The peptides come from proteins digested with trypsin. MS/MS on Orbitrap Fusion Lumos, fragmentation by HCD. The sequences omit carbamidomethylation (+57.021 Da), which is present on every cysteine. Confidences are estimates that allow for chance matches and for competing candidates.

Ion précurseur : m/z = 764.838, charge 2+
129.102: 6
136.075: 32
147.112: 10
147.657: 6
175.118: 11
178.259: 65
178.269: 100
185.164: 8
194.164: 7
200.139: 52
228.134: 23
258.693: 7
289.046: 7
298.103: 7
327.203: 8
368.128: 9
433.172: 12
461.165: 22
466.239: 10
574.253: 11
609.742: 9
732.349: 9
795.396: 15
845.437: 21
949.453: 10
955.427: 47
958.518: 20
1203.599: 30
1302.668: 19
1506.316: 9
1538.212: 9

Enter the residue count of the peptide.
Residues: 12.

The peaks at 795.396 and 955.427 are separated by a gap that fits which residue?
Observed 160.031, residue mass 160.031, matched to cysteine (C) with carbamidomethylation.

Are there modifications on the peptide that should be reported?
Yes, cyclisation to pyroglutamate on the N-terminus.

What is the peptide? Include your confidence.
(pyro)-QGEYICTLDYQR
Confidence: very high
Next best: n/a

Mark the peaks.
175.118 -> y1 | 466.239 -> y3 | 795.396 -> y6 | 955.427 -> y7 | 298.103 -> b3 | 461.165 -> b4 | 574.253 -> b5 | 433.172 -> a4 | 136.075 -> imm. Y

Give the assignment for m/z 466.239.
Assignment for m/z 466.239: y3, i.e. the last 3 residues (YQR), charge 1+.